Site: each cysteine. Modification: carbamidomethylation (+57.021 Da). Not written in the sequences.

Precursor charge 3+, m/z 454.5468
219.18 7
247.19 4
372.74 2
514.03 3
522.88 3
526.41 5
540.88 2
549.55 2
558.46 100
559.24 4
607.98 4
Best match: FVAQM[Oxidation]NAHGGGEK (0.90)
Precursor mass error: -0.6 ppm
Bond coverage: 3 of 12
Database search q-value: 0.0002
Species: Bdellovibrio bacteriovorus
Neutral mass: 1360.619 Da
Order taken from the database: Q4-K13
Fragment matches: 558.46 = y11++, 607.98 = y12++, 247.19 = b2, 522.88 = y10++

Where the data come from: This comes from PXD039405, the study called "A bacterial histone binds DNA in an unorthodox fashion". Sample conditions: organism: Bdellovibrio bacteriovorus; material: cells; extract: sucrose gradient top fraction (soluble cytosolic proteins); method: LTQ Orbitrap Velos, CID, 120 min stepped gradient. The digestion used trypsin. Which fragmentation method? CID. Expect fragment mass errors of up to 0.5 m/z.